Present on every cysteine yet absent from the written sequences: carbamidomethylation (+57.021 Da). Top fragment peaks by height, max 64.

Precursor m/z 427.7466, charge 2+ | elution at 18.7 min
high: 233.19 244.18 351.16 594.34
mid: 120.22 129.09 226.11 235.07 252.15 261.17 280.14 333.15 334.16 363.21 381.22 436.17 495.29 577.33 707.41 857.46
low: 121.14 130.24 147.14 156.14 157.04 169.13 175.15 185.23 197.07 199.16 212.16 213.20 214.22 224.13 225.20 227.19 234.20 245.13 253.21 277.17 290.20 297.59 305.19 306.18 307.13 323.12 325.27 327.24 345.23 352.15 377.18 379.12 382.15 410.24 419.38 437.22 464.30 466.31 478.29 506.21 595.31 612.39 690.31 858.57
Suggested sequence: FIVNHPK
How sure: 0.99
Modified residues: none
Theoretical neutral mass: 853.4810 Da
Precursor error: -2.8 ppm
Measured neutral mass: 853.479 Da
Peak assignments:
ion	m/z
y1-H2O	129.09
y1	147.14
y2-H2O	226.11
a2	233.19
y2	244.18
b2	261.17
y3-H2O	363.21
y3	381.22
y3 M+1	382.15
y4-NH3	478.29
y4	495.29
y5-NH3	577.33
y5	594.34
y5 M+1	595.31
y6	707.41

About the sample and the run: The sample comes from Homo sapiens. Recorded for this sample: run type: fraction series; strain: HCCLM3; material: cultured cells; health: hepatocellular carcinoma; medium: DMEM with 10% fetal bovine serum; extract: whole-cell lysate tryptic peptides, high-pH reversed-phase fractionated; fraction: 4. The sample was digested using trypsin. Fragment spectra were generated by HCD and measured on Q Exactive HF. Fragments were measured at unit resolution, so match them within 0.5 m/z.